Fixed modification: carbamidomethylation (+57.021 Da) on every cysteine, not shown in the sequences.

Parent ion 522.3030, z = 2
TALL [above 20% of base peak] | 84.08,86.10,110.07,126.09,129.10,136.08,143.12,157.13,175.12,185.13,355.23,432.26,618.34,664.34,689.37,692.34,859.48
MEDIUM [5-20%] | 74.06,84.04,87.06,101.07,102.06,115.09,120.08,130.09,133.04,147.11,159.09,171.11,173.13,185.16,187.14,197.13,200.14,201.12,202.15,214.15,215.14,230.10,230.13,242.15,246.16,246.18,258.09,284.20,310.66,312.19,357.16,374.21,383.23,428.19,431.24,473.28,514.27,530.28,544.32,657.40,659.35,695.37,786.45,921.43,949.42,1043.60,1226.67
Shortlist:
1. AIGIEKWAR (50%)
2. AIGLEKWAR (50%)
These differ only by I and L, which have the same mass.
Measured neutral mass: 1042.591 Da
Peak labels for the first candidate: 86.10 (imm(L/I)), 689.37 (y5), 859.48 (y7), 157.13 (a2), 355.23 (b4), 175.12 (y1), 84.08 (imm(K-NH3)), 185.13 (b2), 1043.60 (p), 246.16 (y2), 242.15 (b3), 214.15 (a3), 159.09 (imm(W)), 102.06 (imm(E)), 84.04 (imm(E-H2O)), 284.20 (IGI internal)

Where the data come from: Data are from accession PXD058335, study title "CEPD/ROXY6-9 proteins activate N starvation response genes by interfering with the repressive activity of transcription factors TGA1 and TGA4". The sample was obtained from Arabidopsis thaliana. Proteins were subjected to digestion with trypsin. Measurements were performed with Q Exactive HF as the instrument. Fragment m/z values are singly charged equivalents where a charge could be assigned, and as recorded otherwise.